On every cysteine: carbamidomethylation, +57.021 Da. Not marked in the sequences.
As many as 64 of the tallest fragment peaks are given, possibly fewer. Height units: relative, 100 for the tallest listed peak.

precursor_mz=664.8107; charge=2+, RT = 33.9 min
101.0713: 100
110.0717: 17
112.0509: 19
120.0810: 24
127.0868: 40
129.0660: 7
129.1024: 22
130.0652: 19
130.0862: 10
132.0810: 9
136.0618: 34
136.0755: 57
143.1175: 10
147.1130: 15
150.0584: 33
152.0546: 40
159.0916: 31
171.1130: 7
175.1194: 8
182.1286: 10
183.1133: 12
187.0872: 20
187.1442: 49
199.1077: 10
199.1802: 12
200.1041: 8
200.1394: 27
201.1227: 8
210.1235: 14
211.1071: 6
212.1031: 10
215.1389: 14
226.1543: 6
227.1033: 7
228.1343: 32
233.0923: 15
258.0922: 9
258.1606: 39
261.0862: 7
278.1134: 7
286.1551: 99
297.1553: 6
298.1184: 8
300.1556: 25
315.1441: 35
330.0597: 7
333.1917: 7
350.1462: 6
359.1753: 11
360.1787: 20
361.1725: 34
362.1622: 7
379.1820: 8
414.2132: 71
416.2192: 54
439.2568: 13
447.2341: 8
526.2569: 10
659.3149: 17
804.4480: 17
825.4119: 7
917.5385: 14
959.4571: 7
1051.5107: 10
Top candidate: YNPEEYSIWK [0.30]; else YNPEEYSLWK [0.30]
Mass alone cannot separate the I and L versions.
Precursor neutral mass: 1327.607 Da
Fragment annotation (top candidate): 129.1024 (y1-18), 130.0862 (y1-17), 136.0755 (immonium Y), 147.1130 (y1), 159.0916 (immonium W), 261.0862 (b2-17), 278.1134 (b2), 333.1917 (y2), 526.2569 (y8^2), 825.4119 (y6), 1051.5107 (y8)

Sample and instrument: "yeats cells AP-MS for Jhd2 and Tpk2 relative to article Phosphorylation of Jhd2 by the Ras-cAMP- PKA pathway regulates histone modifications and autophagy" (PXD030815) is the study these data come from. Origin (species): Saccharomyces cerevisiae. Recorded for this sample: material: affinity-purified protein complexes from cell lysate; medium: YPD rich medium; time: grown to OD600 1.0; extract: anti-FLAG or IgG bead affinity purification, on-bead trypsin digest. The proteins underwent trypsin digestion. Fragment spectra were generated by HCD and measured on Q Exactive HF.